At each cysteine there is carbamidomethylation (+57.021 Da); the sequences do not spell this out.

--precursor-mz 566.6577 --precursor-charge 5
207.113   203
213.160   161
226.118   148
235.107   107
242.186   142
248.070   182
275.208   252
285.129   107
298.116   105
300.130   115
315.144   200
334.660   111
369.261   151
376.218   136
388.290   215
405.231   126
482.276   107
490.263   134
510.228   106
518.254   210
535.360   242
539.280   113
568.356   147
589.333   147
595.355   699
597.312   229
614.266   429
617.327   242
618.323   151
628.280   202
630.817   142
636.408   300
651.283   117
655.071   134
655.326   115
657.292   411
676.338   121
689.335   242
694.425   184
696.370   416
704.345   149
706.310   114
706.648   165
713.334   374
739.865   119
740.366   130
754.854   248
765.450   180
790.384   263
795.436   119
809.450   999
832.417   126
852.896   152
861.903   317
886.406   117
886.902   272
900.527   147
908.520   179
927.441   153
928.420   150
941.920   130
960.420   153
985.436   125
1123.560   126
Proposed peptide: WQQGNVFSCS(fo)VMHEALHNHYTQK
Estimated confidence: highly likely
Formula: C123H177N37O37S2 | Precursor mass error: -0.9 ppm | Intensity explained: 33% | Bond coverage: 13 of 22 | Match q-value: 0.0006 | Observed mass: 2828.252 Da
Ions assigned:
y5(3+): 226.12
b2-NH3: 298.12
internal QGN: 300.13
b2: 315.14
y3: 376.22
y4: 539.28
b5: 614.27
y15(3+): 628.28
y16(3+): 657.29
y5: 676.34
y11(2+): 689.34
y17(3+): 706.31
y17(3+) iso1: 706.65
b6: 713.33
y12(2+): 754.85
y6: 790.38
y14-H2O(2+): 852.90
y14(2+): 861.90
y7: 927.44
y15(2+): 941.92
y16(2+): 985.44

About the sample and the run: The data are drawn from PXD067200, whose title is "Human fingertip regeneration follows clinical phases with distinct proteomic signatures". The sample was taken from Homo sapiens. Sample conditions: material: wound fluid; clinical group: fingertip amputation wound; treatment: silicone finger cap. The enzyme used for digestion was trypsin. The data come from Q Exactive HF.